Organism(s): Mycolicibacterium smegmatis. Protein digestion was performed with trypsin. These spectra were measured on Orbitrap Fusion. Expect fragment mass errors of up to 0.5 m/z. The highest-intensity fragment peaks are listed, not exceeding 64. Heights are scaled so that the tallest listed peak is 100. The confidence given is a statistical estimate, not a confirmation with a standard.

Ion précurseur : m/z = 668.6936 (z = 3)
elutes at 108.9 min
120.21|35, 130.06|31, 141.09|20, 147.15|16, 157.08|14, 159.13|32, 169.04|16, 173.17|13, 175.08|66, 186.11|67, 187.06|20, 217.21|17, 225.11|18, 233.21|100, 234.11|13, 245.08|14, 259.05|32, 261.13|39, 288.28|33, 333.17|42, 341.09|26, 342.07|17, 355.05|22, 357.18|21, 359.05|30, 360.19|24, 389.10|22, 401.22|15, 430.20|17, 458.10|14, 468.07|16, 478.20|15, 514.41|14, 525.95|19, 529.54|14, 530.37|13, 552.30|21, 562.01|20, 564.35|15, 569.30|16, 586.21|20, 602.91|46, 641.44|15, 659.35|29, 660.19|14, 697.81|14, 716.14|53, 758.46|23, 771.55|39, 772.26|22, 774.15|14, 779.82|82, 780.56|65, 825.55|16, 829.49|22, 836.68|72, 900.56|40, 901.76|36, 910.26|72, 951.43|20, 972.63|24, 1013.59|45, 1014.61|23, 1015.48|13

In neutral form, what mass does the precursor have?
The expression (m/z − 1.00728) × 3 evaluates to 2003.059 Da.

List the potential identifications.
ANFLQLLTAVAETWRDR, probability 0.99

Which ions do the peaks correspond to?
120.21 [imm F], 157.08 [y_1-H2O], 159.13 [imm W], 169.04 [b_2-NH3], 175.08 [y_1], 186.11 [b_2], 333.17 [b_3], 552.30 [y_9 2+], 602.91 [y_10 2+], 659.35 [y_11 2+ or a_6], 716.14 [y_12 2+], 779.82 [y_13 2+ or b_14 2+], 836.68 [y_14 2+], 910.26 [y_15 2+], 972.63 [b_9]

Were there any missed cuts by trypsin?
Cleavage was missed after R15, for a total of 1.

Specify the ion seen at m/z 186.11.
What appears at m/z 186.11 is b_2, namely the first 2 residues (AN), charge 1+.

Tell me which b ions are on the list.
b2, b3 and b9.